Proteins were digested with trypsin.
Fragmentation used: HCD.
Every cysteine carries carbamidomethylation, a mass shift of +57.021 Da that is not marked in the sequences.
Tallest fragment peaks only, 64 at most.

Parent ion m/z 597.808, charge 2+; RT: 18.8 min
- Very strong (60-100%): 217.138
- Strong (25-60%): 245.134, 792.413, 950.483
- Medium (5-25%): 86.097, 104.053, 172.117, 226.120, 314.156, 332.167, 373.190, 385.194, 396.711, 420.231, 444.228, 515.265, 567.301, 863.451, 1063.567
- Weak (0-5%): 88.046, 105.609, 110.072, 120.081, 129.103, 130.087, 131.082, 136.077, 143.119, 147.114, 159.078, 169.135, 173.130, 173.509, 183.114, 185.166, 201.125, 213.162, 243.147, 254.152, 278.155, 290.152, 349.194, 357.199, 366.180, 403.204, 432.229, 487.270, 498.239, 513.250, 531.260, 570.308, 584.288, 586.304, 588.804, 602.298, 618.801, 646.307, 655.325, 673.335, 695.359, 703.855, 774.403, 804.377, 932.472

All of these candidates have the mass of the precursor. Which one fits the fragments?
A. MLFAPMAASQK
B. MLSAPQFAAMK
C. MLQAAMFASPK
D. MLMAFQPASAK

Select B (MLSAPQFAAMK).

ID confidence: 99%
Fragment annotation:
- 86.097: immonium L/I
- 104.053: immonium M
- 120.081: immonium F
- 129.103: y1-H2O
- 130.087: y1-NH3
- 131.082: int. SA-CO
- 147.114: y1
- 159.078: int. SA
- 173.130: int. LS-CO
- 183.114: int. LS-H2O
- 201.125: int. LS
- 217.138: a2
- 226.120: int. PQ
- 245.134: b2
- 278.155: y2
- 290.152: int. FAA
- 314.156: b3-H2O
- 332.167: b3
- 349.194: y3
- 373.190: int. PQF
- 385.194: b4-H2O
- 396.711: y7²⁺
- 403.204: b4
- 420.231: y4
- 432.229: y8²⁺
- 444.228: int. APQF
- 515.265: int. PQFAA
- 567.301: y5
- 588.804: precursor-H2O²⁺
- 646.307: int. PQFAAM
- 695.359: y6
- 792.413: y7
- 863.451: y8
- 932.472: y9-H2O
- 950.483: y9
- 1063.567: y10